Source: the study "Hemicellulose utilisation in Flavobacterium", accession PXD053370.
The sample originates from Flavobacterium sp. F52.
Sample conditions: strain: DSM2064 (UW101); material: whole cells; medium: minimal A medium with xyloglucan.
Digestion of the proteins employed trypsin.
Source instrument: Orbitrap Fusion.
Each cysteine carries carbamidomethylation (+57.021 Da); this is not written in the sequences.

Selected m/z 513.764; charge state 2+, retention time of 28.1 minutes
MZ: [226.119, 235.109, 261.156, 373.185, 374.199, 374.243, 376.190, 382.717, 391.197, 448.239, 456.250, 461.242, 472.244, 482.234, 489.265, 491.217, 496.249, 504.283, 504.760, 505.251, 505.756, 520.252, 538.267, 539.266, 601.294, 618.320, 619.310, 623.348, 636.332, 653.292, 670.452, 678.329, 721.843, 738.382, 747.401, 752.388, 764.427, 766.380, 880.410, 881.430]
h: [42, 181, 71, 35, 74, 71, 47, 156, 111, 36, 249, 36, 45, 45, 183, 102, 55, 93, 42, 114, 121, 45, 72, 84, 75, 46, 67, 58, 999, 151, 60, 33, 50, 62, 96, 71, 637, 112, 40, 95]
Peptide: DFKFDLNK
How sure: 0.99
Modifications: none; Molecular formula: C48H71N11O14; Intensity explained: 81%; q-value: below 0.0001; Order not shown by the fragments: none
Explained peaks: 235.109 -> a2 | 261.156 -> y2 | 373.185 -> b3-H2O | 374.199 -> y6-NH3^2 | 374.243 -> y3 | 382.717 -> y6^2 | 391.197 -> b3 | 456.250 -> y7^2 | 472.244 -> y4-NH3 | 489.265 -> y4 | 504.283 -> int(KFDL) | 504.760 -> p-H2O^2 | 505.251 -> p-NH3^2 | 505.756 -> p-NH3^2 isotope | 520.252 -> b4-H2O | 538.267 -> b4 | 618.320 -> y5-H2O | 619.310 -> y5-NH3 | 636.332 -> y5 | 653.292 -> b5 | 738.382 -> a6 | 747.401 -> y6-NH3 | 764.427 -> y6 | 766.380 -> b6 | 880.410 -> b7